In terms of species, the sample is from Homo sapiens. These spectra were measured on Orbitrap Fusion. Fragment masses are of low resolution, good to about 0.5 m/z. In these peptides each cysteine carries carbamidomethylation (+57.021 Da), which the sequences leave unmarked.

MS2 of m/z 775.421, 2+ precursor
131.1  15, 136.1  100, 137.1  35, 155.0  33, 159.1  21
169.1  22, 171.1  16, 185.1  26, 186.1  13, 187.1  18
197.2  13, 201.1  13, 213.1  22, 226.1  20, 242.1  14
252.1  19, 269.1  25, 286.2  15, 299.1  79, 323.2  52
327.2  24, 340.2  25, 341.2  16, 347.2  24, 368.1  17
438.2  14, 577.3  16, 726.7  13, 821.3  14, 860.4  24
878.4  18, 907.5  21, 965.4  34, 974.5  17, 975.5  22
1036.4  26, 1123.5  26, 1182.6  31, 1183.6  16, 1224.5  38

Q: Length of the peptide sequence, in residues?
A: 14 residues long.

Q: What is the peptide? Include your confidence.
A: GPNVFQGYLK(+8)DPAK(+8)
Est. probability: 0.99

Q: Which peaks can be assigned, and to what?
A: 136.1 -> immonium Y, 155.0 -> y1 or b2, 226.1 -> y2, 252.1 -> b3-NH3, 269.1 -> b3, 323.2 -> y3, 340.2 -> a4, 368.1 -> b4, 438.2 -> y4, 907.5 -> y8, 1182.6 -> y10, 1183.6 -> y10 M+1